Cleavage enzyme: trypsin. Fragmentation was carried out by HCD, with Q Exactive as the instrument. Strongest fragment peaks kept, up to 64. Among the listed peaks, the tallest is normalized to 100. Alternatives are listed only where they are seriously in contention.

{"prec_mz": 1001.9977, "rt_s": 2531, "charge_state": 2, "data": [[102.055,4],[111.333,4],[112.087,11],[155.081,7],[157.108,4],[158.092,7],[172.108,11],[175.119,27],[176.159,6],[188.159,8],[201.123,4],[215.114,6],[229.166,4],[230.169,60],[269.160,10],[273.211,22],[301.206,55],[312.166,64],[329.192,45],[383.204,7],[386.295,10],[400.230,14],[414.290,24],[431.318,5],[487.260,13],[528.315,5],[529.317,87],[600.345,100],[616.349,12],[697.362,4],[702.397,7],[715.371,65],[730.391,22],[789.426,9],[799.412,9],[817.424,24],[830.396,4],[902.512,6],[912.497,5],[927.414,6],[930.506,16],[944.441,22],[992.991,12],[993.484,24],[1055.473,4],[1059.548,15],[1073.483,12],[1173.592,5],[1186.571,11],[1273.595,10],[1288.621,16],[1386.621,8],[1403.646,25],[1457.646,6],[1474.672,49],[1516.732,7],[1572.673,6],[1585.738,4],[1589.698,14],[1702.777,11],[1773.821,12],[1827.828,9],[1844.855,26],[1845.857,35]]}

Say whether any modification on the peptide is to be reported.
Yes, namely a TMT 6/10/11-plex tag on the N-terminus.

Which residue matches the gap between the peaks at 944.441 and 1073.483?
Spacing 129.042 -> glutamate (E), residue mass 129.043.

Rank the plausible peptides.
[+229.1629]-ALDSNSLENDDLSAPGR, probability 0.99

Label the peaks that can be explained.
175.119  y1
329.192  y3
400.230  y4
487.260  y5
600.345  y6
715.371  y7
830.396  y8
944.441  y9
1073.483  y10
1186.571  y11
1273.595  y12
1474.672  y14
1589.698  y15
1702.777  y16
301.206  b1
414.290  b2
529.317  b3
616.349  b4
730.391  b5
817.424  b6
930.506  b7
1059.548  b8
1173.592  b9
1288.621  b10
1403.646  b11
1516.732  b12
157.108  y1-H2O
158.092  y1-NH3
215.114  y2-NH3
312.166  y3-NH3
383.204  y4-NH3
697.362  y7-H2O
927.414  y9-NH3
1055.473  y10-H2O
1457.646  y14-NH3
1572.673  y15-NH3
799.412  b6-H2O
912.497  b7-H2O
1386.621  b11-NH3
1585.738  b13-H2O
273.211  a1
386.295  a2
702.397  a5
789.426  a6
902.512  a7
992.991  parent-H2O++
993.484  parent-NH3++
155.081  int. PG
201.123  int. SL
102.055  immonium E
112.087  immonium R-NH3
230.169  whole tag

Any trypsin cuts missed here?
No, none.

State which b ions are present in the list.
b1, b2, b3, b4, b5, b6, b7, b8, b9, b10, b11 and b12.

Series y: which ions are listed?
y1, y3, y4, y5, y6, y7, y8, y9, y10, y11, y12, y14, y15 and y16.

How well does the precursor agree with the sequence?
The error is +0.1 ppm, given a calculated m/z of 1001.9976.